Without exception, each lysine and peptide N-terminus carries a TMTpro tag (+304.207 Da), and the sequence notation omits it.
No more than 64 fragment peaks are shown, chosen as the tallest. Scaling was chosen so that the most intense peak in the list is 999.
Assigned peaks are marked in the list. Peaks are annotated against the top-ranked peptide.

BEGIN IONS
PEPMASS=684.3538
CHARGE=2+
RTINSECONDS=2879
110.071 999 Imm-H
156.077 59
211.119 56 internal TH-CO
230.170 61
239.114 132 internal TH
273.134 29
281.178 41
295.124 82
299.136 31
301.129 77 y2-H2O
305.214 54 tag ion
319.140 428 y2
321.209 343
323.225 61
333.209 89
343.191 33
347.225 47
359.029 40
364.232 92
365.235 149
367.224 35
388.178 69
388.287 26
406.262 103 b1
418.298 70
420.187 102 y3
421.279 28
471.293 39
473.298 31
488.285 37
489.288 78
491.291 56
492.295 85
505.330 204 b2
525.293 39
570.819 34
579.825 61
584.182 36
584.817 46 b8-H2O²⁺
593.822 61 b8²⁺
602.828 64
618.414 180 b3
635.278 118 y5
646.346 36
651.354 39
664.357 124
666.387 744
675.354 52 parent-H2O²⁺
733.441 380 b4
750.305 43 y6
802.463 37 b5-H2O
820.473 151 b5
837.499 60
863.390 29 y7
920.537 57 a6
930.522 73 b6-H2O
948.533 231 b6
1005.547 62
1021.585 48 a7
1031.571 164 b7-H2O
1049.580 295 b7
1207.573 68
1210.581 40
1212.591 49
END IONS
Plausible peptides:
- TVIDSQTHY: 0.90
Modified residues: only the fixed ones; Chemical formula: C54[13C]7H95N13[15N]2O20; Calculated mass: 1366.7053 Da; Share of listed intensity explained: 57%; From protein: Transmembrane emp24 domain-containing protein 3 (TMED3, Q9Y3Q3); Location: 153-161; Taxon: Homo sapiens; Measured neutral mass: 1366.693 Da; Cleavage: one end was not made by the enzyme

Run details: The sample was sourced from Homo sapiens. Conditions of this sample: strain: SK-MEL-2; material: melanoma cells. Digest: trypsin. Precursors were fragmented using HCD; instrument: Orbitrap Exploris 480.